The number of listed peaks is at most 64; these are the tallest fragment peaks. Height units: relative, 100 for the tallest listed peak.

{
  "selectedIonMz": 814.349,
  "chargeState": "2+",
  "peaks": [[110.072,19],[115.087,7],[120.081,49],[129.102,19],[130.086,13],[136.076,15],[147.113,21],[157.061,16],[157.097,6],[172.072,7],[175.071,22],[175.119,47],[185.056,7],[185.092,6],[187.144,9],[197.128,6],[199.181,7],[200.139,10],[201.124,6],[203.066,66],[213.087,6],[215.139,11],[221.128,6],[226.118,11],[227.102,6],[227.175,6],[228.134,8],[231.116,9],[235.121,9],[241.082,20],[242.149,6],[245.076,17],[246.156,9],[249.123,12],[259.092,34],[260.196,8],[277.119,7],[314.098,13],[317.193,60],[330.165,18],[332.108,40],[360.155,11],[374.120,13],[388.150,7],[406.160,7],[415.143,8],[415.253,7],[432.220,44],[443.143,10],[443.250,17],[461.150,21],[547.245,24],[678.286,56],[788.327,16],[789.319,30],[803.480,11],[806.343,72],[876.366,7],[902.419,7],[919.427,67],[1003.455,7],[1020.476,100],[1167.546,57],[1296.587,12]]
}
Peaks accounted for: 175.119 y1, 246.156 y2, 317.193 y3, 432.220 y4, 547.245 y5, 678.286 y6, 806.343 y7, 919.427 y8, 1020.476 y9, 1167.546 y10, 1296.587 y11, 203.066 b2, 332.108 b3, 461.150 b4, 788.327 y7-H2O, 789.319 y7-NH3, 1003.455 y9-NH3, 185.056 b2-H2O, 314.098 b3-H2O, 443.143 b4-H2O, 175.071 a2, 187.144 int TL-CO, 197.128 int TL-H2O, 215.139 int TL, 221.128 int FT-CO, 241.082 int EE-H2O, 242.149 int LQ, 245.076 int DE, 249.123 int FT, 259.092 int EE, 277.119 int EF, 374.120 int DEE, 388.150 int EEF-H2O, 406.160 int EEF, 120.081 imm F
Proposed peptide: SDEEFTLQMDDAAR
Posterior probability: 0.99
Other candidates: n/a
Molecular formula: C66H102N18O28S
Calculated monoisotopic mass: 1626.6832 Da
Share of listed intensity explained: 77%
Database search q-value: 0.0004

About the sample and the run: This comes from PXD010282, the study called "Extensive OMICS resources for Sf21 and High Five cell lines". The study's record names Spodoptera frugiperda and Trichoplusia ni. The sample: strain: Sf21; material: cells; extract: tryptic peptides, high pH reversed-phase prefractionated; method: MaxQuant Andromeda peak list, HCD FTMS. For digestion, trypsin was used. Peaks come from MaxQuant's processed lists, in which most multiply charged fragments are given as 1+.